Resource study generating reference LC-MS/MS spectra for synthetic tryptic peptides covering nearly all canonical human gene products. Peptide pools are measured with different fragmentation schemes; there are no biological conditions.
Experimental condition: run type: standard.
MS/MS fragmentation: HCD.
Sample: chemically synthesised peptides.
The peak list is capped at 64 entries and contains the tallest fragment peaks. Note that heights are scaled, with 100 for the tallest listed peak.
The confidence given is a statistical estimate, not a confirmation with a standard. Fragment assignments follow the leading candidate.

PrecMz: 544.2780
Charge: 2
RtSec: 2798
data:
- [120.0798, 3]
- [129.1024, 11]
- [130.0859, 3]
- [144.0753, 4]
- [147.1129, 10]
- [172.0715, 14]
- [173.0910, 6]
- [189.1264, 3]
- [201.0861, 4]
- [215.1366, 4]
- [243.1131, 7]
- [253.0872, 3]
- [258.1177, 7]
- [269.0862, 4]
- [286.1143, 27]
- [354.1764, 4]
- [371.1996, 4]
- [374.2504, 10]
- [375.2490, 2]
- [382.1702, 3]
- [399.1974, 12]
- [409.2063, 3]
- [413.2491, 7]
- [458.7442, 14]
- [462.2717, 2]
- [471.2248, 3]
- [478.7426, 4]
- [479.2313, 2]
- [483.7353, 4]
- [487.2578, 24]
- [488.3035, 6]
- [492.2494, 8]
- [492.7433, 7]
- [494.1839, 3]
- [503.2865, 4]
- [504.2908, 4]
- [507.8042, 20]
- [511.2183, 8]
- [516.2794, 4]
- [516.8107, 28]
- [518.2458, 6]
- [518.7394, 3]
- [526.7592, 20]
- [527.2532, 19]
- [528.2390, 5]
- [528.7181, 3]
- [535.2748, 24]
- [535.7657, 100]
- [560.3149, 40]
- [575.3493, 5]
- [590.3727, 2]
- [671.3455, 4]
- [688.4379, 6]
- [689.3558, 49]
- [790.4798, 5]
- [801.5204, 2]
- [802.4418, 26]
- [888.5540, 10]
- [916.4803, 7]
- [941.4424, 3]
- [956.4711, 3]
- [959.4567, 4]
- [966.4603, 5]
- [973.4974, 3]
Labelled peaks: {"y1-H2O": 129.1024, "y1-NH3": 130.0859, "a2": 144.0753, "y1": 147.1129, "b2": 172.0715, "int(EA-CO)": 173.0910, "int(EA)": 201.0861, "a3": 258.1177, "b3-NH3": 269.0862, "b3": 286.1143, "y3": 374.2504, "b4-NH3": 382.1702, "b4": 399.1974, "y8 2+": 458.7442, "b9 2+": 471.2248, "y9-NH3 2+": 478.7426, "y9 2+": 487.2578, "y4": 503.2865, "b5-NH3": 511.2183, "b5": 528.2390, "precursor-H2O 2+": 535.2748, "precursor-NH3 2+": 535.7657, "y5": 560.3149, "y6-H2O": 671.3455, "y6": 689.3558, "y7": 802.4418, "y8": 916.4803, "b9": 941.4424, "y9-NH3": 956.4711, "y9": 973.4974}
Proposed sequence: NGNLEGEARK - secure, 99%
Molecular formula: C43H74N16O17; Intensity explained: 67%; Residues the ladder does not order: A8-R9